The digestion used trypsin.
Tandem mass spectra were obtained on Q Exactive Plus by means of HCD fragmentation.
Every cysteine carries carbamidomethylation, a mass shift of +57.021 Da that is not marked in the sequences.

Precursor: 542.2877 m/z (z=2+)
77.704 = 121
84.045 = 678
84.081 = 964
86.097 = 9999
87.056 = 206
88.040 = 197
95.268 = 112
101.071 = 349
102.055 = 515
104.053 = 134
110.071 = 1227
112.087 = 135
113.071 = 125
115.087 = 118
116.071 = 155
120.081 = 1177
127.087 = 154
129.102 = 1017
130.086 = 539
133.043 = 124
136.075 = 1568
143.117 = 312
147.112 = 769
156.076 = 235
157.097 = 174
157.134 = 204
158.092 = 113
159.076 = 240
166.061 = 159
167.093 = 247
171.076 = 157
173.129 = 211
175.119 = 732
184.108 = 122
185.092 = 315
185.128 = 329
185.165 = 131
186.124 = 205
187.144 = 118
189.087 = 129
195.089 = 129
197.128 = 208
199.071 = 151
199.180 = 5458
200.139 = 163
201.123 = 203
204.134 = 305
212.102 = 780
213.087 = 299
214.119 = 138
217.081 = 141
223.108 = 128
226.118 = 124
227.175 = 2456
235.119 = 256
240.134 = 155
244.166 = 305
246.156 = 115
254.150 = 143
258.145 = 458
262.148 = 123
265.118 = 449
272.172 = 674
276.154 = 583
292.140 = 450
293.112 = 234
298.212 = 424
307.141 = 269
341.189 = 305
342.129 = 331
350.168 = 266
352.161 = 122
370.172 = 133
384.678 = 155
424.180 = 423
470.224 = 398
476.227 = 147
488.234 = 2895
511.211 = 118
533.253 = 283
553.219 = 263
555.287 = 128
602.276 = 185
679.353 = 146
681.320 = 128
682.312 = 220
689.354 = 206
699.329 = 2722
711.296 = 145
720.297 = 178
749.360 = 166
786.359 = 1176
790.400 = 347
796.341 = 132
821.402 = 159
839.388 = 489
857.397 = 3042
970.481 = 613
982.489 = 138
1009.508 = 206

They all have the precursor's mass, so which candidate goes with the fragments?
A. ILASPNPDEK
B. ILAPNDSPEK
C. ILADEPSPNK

Candidate A.

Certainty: 99%
Peaks accounted for: {"E-H2O immonium": 84.045, "K-NH3 immonium": 84.081, "L/I immonium": 86.097, "N immonium": 87.056, "D immonium": 88.040, "E immonium": 102.055, "y1-H2O+": 129.102, "y1-NH3+": 130.086, "y1+": 147.112, "int SP-CO": 157.097, "int LA-CO": 157.134, "int AS": 159.076, "int PN-CO": 184.108, "int SP": 185.092, "int LA": 185.128, "a2+": 199.180, "int PN": 212.102, "int PD": 213.087, "b2+": 227.175, "y2-H2O+": 258.145, "y2+": 276.154, "b3+": 298.212, "int PDE": 342.129, "y6++": 350.168, "int ASPN": 370.172, "y7-H2O++": 384.678, "int PNPD": 424.180, "y4-H2O+": 470.224, "y4+": 488.234, "int PNPDE": 553.219, "y5+": 602.276, "y6-H2O+": 681.320, "y6+": 699.329, "y7+": 786.359, "b8-H2O+": 790.400, "y8-H2O+": 839.388, "y8+": 857.397, "y9+": 970.481}